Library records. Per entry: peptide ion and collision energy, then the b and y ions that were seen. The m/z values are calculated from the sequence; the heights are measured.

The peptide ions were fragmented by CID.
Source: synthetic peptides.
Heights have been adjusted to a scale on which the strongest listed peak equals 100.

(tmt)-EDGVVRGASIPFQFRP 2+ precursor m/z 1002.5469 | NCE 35
474.240	5	b2
630.330	2	b4
694.367	2	y5
729.398	2	b5
737.420	1	y13²⁺
765.931	100	y14²⁺
791.420	8	y6
793.430	5	b13²⁺
823.444	16	y15²⁺
866.965	4	b14²⁺
885.499	3	b6
904.504	2	y7
945.015	30	b15²⁺
1062.573	1	y9
1100.590	1	b9
1119.595	9	y10
1213.674	4	b10
1530.854	2	y14

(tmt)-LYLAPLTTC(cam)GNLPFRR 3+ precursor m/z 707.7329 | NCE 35
288.174	5	y4²⁺
343.254	16	b1
344.716	4	y5²⁺
401.738	3	y6²⁺
430.248	4	y7²⁺
478.288	5	y3
506.318	25	b2
510.264	5	y8²⁺
560.788	7	y9²⁺
575.341	10	y4
611.311	8	y10²⁺
619.402	34	b3
667.854	3	y11²⁺
688.425	8	y5
690.439	100	b4
716.380	16	y12²⁺
751.898	26	y13²⁺
787.492	5	b5
802.468	3	y6
808.440	32	y14²⁺
859.490	5	y7
889.972	96	y15²⁺
900.576	22	b6
974.040	62	b15²⁺
1001.623	10	b7
1019.520	3	y8
1102.671	3	b8
1120.568	1	y9
1221.616	1	y10
1433.766	3	b11
1546.850	3	b12

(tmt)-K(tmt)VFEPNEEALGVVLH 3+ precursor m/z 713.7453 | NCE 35
269.161	5	y2
294.218	1	b1²⁺
343.752	2	b2²⁺
368.229	3	y3
417.286	2	b3²⁺
467.298	3	y4
481.807	14	b4²⁺
524.319	2	y5
530.334	1	b5²⁺
587.428	4	b1
589.314	2	y11²⁺
637.403	2	y6
651.877	6	b7²⁺
716.398	4	b8²⁺
751.916	35	b9²⁺
808.458	31	b10²⁺
833.565	2	b3
837.483	100	y8
886.503	83	b12²⁺
936.038	72	b13²⁺
962.608	7	b4
992.580	17	b14²⁺
1177.621	4	y11

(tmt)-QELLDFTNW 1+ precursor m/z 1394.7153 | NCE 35
487.271	16	b2
600.355	20	b3
713.440	24	b4
828.466	100	b5
975.535	40	b6
1076.583	29	b7
1190.625	48	b8

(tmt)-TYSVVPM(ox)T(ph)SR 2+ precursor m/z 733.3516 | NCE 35
262.151	30	y2
331.218	7	b1
486.715	1	y8²⁺
494.281	8	b2
581.313	7	b3
590.200	4	y4
680.382	28	b4
687.253	68	y5
779.450	100	b5
786.322	13	y6
876.503	1	b6
885.390	4	y7
972.422	4	y8
1023.538	3	b7
1135.485	4	y9
1204.552	1	b8
1291.584	3	b9

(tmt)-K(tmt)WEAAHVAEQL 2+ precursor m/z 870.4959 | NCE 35
522.816	9	b5²⁺
559.309	2	y5
577.285	24	y10²⁺
587.428	5	b1
591.345	81	b6²⁺
640.879	63	b7²⁺
676.398	44	b8²⁺
696.367	8	y6
740.919	81	b9²⁺
767.405	3	y7
773.507	3	b2
804.949	100	b10²⁺
838.442	96	y8
902.550	10	b3
973.587	11	b4
1044.624	17	b5
1153.564	3	y10
1181.683	10	b6
1280.752	4	b7
1351.789	1	b8
1480.831	1	b9

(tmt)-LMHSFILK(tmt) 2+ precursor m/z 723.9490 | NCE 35
343.254	57	b1
375.260	4	y4²⁺
376.276	69	y1
423.231	1	b5²⁺
474.295	73	b2
479.773	4	b6²⁺
487.305	5	y6²⁺
489.360	67	y2
536.315	1	b7²⁺
552.826	5	y7²⁺
602.444	46	y3
611.354	53	b3
698.386	32	b4
749.512	54	y4
836.544	100	y5
845.454	34	b5
958.538	50	b6
973.603	92	y6
1071.622	48	b7
1104.644	61	y7